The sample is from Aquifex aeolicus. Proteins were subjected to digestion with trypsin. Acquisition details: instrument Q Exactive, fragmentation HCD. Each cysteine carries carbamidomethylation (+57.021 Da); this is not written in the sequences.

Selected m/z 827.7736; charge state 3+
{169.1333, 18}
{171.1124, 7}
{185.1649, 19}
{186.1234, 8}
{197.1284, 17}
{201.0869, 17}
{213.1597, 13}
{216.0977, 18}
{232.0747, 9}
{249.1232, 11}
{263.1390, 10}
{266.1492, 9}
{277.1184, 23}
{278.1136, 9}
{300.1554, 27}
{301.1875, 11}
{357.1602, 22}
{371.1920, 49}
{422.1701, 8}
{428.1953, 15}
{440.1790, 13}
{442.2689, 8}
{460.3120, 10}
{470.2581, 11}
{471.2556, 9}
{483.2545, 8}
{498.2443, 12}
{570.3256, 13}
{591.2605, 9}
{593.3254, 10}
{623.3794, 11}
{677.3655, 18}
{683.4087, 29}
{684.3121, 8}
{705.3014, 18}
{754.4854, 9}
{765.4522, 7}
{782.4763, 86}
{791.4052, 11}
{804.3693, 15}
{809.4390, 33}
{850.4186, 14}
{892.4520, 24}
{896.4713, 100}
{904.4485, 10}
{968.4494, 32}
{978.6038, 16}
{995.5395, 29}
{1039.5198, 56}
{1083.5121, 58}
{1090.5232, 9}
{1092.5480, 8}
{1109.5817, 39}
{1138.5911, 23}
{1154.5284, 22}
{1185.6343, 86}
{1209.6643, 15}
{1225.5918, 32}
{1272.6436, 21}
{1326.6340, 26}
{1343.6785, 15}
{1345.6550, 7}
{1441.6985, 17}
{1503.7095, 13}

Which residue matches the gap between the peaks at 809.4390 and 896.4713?
Taking the difference yields 87.0323, in agreement with serine (S), residue mass 87.0320.

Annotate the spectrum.
460.3120: y4 | 623.3794: y5 | 809.4390: y7 | 896.4713: y8 | 995.5395: y9 | 1109.5817: y10 | 1272.6436: y11 | 1343.6785: y12 | 1503.7095: y13 | 850.4186: y15^2+ | 471.2556: b4 | 570.3256: b5 | 683.4087: b6 | 782.4763: b7 | 978.6038: b9 | 1209.6643: b11 | 1092.5480: y10-NH3 | 765.4522: b7-NH3 | 754.4854: a7 | 357.1602: int. PVC | 428.1953: int. PVCA | 591.2605: int. PVCAY | 705.3014: int. PVCAYN

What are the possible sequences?
VKENVLVPVCAYNVSGEYSLIK (99%)
Looks chimeric with: AEVAVPEEELSLAIGK/2 at m/z 827.95, with 201.0869: b2 | 300.1554: b3 | 371.1920: b4 | 470.2581: b5 | 1185.6343: y11